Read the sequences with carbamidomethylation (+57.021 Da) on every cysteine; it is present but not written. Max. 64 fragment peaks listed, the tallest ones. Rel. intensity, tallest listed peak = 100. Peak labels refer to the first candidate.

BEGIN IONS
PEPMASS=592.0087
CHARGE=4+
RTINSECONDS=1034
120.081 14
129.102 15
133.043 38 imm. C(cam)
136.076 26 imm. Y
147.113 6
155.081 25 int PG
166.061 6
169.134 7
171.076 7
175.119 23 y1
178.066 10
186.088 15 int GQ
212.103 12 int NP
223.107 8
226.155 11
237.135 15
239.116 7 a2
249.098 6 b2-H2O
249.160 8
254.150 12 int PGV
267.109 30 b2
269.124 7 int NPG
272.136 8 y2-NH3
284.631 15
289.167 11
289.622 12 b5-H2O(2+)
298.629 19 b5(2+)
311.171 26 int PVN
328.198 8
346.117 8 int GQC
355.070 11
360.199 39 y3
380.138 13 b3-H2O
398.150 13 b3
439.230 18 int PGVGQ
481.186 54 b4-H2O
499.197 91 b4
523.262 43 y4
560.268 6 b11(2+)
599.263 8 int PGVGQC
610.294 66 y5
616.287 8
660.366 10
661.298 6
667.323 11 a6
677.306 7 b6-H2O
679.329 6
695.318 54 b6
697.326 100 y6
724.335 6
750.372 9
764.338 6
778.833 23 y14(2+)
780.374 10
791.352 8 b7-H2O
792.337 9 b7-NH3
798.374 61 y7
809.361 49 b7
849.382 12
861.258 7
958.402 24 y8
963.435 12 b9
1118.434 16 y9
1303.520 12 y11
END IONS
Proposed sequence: HEMTPVNPGVGQCCTSSYANR
Chance of being right: 99%
Mods: only the fixed ones | Chemical formula: C95H149N31O34S3 | Theoretical neutral mass: 2364.0045 Da | Precursor mass error: +0.5 ppm | Protein's organism: Homo sapiens

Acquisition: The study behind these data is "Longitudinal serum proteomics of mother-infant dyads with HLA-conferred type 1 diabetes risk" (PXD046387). The sample derives from Homo sapiens. Sample conditions: material: cord blood serum; clinical group: HLA-conferred type 1 diabetes risk; time: birth. Peptides were produced with trypsin as the protease. Spectra were acquired by HCD fragmentation; the instrument was Q Exactive HF.